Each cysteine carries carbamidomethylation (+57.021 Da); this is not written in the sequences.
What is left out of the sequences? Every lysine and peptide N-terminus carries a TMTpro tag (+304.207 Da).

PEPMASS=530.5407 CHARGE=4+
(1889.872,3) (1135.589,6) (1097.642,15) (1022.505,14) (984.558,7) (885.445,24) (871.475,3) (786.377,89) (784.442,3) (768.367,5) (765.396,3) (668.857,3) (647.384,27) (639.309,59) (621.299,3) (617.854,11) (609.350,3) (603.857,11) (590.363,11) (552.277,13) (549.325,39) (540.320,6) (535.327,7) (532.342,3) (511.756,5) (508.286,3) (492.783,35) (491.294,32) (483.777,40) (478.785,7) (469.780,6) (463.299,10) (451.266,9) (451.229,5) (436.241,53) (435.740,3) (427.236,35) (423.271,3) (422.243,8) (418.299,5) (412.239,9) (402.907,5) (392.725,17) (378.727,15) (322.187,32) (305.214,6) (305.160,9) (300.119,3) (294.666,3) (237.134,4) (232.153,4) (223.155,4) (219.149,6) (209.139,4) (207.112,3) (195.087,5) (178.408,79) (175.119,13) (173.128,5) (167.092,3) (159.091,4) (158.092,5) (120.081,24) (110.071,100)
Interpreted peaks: 175.12 is y(1), 322.19 is y(2), 451.23 is y(3), 552.28 is y(4), 639.31 is y(5), 786.38 is y(6), 885.45 is y(7), 1022.51 is y(8), 511.76 is y(8)²⁺, 1135.59 is y(9), 765.40 is y(13)²⁺, 491.29 is b(1), 590.36 is b(2), 647.38 is b(3), 784.44 is b(4), 392.73 is b(4)²⁺, 871.48 is b(5), 436.24 is b(5)²⁺, 984.56 is b(6), 492.78 is b(6)²⁺, 1097.64 is b(7), 549.33 is b(7)²⁺, 617.85 is b(8)²⁺, 412.24 is b(8)³⁺, 158.09 is y(1)-NH3, 305.16 is y(2)-NH3, 621.30 is y(5)-H2O, 768.37 is y(6)-H2O, 427.24 is b(5)-H2O²⁺, 483.78 is b(6)-H2O²⁺, 540.32 is b(7)-H2O²⁺, 463.30 is a(1), 167.09 is int GH-CO, 195.09 is int GH, 209.14 is int HV-CO, 237.13 is int HV, 451.27 is int HSLL, 110.07 is Imm-H, 120.08 is Imm-F, 159.09 is Imm-W, 305.21 is tag ion
Suggested sequence: WVGHSLLHVFSTEFR
ID confidence: 99%
Chemical formula: C94[13C]7H148N24[15N]2O24; Intensity explained: 81%; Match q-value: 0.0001; From protein: Pseudouridylate synthase RPUSD2 (RPUSD2, Q8IZ73); Species: Homo sapiens; Neutral mass: 2118.134 Da

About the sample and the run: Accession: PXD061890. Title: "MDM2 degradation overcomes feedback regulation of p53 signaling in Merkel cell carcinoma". The specimen is from Homo sapiens. Proteolytic enzyme: trypsin. Fragmentation was carried out by HCD, with Orbitrap Fusion Lumos as the instrument.